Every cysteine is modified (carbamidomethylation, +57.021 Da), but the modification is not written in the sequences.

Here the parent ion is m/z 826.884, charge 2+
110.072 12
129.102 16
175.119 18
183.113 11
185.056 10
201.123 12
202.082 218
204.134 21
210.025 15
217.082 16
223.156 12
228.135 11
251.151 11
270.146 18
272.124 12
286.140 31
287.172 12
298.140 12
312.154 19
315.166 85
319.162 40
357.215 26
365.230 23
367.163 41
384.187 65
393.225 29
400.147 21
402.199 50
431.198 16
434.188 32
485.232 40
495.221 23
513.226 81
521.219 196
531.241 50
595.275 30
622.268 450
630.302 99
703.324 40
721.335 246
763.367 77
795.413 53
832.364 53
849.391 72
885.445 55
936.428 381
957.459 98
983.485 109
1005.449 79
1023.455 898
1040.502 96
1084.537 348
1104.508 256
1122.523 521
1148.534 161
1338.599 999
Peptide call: SNISEVSSQVTSDDGK
Estimated confidence: 99%
Calculated mass: 1651.7537 Da
Explained intensity: 78%
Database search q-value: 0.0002
Peak labels: y2 204.13; y3 319.16; y4 434.19; y5 521.22; y6 622.27; y7 721.34; y8 849.39; y9 936.43; y10 1023.46; y11 1122.52; y13 1338.60; b2 202.08; b3 315.17; b4 402.20; b5 531.24; b6 630.30; y1-H2O 129.10; y7-H2O 703.32; y8-NH3 832.36; y10-H2O 1005.45; y11-H2O 1104.51; b2-NH3 185.06; b3-NH3 298.14; b4-H2O 384.19; b5-H2O 513.23; a3 287.17; internal-IS-H2O 183.11; internal-IS 201.12; internal-SE 217.08; internal-NI 228.14

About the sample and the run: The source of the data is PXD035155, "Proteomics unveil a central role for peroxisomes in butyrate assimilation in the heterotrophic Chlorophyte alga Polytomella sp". Sample origin: Polytomella sp. SAG 198.80. Protease used: trypsin. The mass spectrometer used for acquisition was Q Exactive HF.